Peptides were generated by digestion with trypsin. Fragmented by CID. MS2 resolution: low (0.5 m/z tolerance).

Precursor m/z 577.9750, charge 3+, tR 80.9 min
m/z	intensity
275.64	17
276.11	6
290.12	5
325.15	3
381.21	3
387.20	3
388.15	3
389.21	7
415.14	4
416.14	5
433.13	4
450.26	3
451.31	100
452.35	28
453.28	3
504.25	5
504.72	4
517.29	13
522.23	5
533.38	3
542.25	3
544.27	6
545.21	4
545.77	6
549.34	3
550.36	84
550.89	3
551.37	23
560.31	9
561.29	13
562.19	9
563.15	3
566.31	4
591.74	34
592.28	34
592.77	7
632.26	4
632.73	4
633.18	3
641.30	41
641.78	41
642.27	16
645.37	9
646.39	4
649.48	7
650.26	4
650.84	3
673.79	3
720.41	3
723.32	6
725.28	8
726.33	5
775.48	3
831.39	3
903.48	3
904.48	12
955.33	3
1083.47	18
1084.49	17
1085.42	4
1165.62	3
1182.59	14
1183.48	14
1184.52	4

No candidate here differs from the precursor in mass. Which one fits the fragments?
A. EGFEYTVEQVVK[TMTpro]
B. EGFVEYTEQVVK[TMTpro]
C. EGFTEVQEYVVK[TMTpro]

Choice B (EGFVEYTEQVVK[TMTpro]). Matched ions (b and y): 10 for A, 15 for B and 7 for C.

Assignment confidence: confident
Ions assigned:
* 451.31 = y1
* 550.36 = y2
* 641.78 = b11++
* 591.74 = b10++
* 452.35 = y1 13C
* 1083.47 = b9
* 275.64 = y2++
* 1182.59 = b10
* 725.28 = b6
* 389.21 = y4++
* 649.48 = y3
* 544.27 = b5-H2O
* 504.25 = y6++
* 433.13 = b4
* 542.25 = b9++
* 955.33 = b8